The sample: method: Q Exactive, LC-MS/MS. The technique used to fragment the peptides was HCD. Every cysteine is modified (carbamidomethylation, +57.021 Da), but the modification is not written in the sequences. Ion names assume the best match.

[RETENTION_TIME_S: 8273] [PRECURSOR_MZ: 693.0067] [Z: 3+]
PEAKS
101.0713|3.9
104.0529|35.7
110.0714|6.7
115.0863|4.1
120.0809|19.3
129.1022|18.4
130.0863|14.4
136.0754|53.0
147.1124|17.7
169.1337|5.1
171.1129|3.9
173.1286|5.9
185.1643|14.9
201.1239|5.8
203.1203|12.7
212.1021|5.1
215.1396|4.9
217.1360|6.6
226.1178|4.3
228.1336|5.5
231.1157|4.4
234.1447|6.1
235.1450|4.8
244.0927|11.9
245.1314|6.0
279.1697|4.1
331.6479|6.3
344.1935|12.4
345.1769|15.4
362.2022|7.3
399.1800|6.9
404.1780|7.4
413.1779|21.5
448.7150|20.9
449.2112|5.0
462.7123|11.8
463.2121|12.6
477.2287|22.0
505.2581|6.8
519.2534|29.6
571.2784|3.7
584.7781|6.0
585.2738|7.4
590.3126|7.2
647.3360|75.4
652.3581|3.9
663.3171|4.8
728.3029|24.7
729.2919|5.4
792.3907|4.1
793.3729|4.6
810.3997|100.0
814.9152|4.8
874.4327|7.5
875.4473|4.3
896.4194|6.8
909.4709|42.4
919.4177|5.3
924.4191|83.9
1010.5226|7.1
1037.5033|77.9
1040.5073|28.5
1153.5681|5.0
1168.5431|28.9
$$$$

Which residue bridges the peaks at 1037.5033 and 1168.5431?
The match is methionine (M): gap 131.0398, residue mass 131.0405.

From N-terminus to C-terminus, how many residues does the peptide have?
The peptide has 19 residues.

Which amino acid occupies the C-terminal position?
Lysine [K].

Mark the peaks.
- y1+, 147.1124
- y2+, 234.1447
- y3+, 362.2022
- y4+, 477.2287
- y5+, 590.3126
- y6+, 647.3360
- y7+, 810.3997
- y8+, 909.4709
- y9+, 1040.5073
- b7+, 728.3029
- b8++, 413.1779
- b9+, 924.4191
- b9++, 462.7123
- b10+, 1037.5033
- b10++, 519.2534
- b11+, 1168.5431
- b11++, 584.7781
- y1-H2O+, 129.1022
- y1-NH3+, 130.0863
- y3-H2O+, 344.1935
- y3-NH3+, 345.1769
- y7-H2O+, 792.3907
- y7-NH3+, 793.3729
- b8-H2O++, 404.1780
- a9+, 896.4194
- internal GL, 171.1129
- internal MV-CO, 203.1203
- internal LM-CO, 217.1360
- internal MV, 231.1157
- internal DQ, 244.0927
- internal LM, 245.1314
- Imm-Q, 101.0713
- Imm-M, 104.0529
- Imm-H, 110.0714
- Imm-Y, 136.0754
- b9++ iso1, 463.2121

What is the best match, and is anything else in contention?
1) YGPHADSPVLMVYGLDQSK, 0.99